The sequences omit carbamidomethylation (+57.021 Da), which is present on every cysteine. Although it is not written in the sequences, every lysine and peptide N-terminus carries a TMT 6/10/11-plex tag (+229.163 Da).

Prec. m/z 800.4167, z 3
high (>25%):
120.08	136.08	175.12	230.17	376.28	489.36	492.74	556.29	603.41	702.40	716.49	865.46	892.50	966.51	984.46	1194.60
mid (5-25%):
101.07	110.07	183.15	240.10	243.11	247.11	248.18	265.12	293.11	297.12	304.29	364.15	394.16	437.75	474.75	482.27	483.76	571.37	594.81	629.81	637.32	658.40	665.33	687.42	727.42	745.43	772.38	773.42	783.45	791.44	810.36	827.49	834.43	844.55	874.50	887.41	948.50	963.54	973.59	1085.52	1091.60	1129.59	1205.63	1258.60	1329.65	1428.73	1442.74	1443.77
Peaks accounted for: 175.12: y1, 887.41: y7, 984.46: y8, 492.74: y8(2+), 1194.60: y10, 571.37: b3, 658.40: b4, 745.43: b5, 892.50: b6, 963.54: b7, 1091.60: b8, 1205.63: b9, 727.42: b5-18, 874.50: b6-18, 101.07: immonium Q, 120.08: immonium F, 230.17: intact tag
Candidate peptides:
1) VLESSFAQNPLPPEEELDR (prob. 0.99)
Modifications: only the fixed ones
Precursor mass error: +2.6 ppm
Bonds covered: 10 of 18
Observed mass: 2398.228 Da
Stretches of unproven order: V1-E3, P10-L11, P13-D18
Probably co-isolated: TTGNVYTYEAVEQLNIK, charge 3, m/z 801.11; its peaks: 376.28: y1, 489.36: y2, 702.40: b5, 716.49: y4, 844.55: y5, 865.46: b6, 966.51: b7, 973.59: y6, 1329.65: b10

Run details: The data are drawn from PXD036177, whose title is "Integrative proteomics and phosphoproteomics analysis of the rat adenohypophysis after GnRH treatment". The sample is from Rattus norvegicus. Experimental condition: material: adenohypophysis; multiplexed conditions: negative control and GnRH (gonadorelin) treated. The digesting enzyme was trypsin. Mass spectrometer: Q Exactive HF. Fragmentation method: HCD.